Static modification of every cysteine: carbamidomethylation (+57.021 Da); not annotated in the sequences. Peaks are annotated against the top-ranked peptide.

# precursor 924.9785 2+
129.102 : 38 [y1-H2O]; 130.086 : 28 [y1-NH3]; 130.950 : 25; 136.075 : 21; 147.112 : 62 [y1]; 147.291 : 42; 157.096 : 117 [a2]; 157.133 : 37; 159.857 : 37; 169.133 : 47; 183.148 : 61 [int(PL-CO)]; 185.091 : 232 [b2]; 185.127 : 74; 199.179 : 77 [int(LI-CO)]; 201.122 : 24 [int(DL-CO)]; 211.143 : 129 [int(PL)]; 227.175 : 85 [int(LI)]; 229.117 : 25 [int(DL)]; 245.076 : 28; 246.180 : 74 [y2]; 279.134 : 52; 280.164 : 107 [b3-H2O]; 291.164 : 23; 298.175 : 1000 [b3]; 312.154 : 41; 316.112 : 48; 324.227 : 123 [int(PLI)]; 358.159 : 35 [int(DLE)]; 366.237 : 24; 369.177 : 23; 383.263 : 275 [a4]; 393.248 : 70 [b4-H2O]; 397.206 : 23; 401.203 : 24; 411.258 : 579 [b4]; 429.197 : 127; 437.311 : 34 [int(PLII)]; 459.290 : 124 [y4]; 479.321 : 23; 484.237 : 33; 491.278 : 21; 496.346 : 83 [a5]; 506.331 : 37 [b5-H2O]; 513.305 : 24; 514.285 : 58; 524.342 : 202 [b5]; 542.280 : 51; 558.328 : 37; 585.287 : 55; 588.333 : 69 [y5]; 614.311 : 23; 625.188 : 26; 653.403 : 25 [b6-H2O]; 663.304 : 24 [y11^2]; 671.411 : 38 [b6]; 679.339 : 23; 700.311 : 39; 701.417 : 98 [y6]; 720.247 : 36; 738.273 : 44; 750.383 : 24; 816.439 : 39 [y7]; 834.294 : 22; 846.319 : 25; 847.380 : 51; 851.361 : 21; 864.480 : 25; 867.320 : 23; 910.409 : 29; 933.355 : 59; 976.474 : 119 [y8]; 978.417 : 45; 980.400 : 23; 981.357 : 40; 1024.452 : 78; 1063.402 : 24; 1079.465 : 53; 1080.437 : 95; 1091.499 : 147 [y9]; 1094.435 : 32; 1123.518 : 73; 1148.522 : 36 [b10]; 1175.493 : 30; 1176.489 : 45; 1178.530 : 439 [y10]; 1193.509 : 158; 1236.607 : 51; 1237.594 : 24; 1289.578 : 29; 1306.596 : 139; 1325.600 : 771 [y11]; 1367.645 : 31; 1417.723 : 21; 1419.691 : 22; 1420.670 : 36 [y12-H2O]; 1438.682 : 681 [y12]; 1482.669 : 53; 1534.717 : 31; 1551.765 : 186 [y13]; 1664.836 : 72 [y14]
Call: SPLIIFSDCDLENVVK (secure)
Mods: only the fixed ones
Elemental formula: C82H133N19O27S
Calculated monoisotopic mass: 1847.9339 Da
Precursor mass error: +4.6 ppm
Backbone bonds with an ion: 13 of 15
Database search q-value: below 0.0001
Neutral mass: 1847.942 Da
Order not fixed by the main ion series: S1-P2, N13-V14

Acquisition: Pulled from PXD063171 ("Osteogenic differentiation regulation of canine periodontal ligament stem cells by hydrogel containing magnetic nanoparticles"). Origin (species): Canis lupus lupus. Proteins extracted in urea/TEAB with protease inhibitor (EasyPep kit), reduced with TCEP, alkylated with iodoacetamide, digested 3 h, cleaned up, dried and resuspended in 0.1% formic acid; analysed on a Q Exactive. Recorded for this sample: material: periodontal ligament stem cells. Proteins were proteolysed with trypsin. Measured on Q Exactive.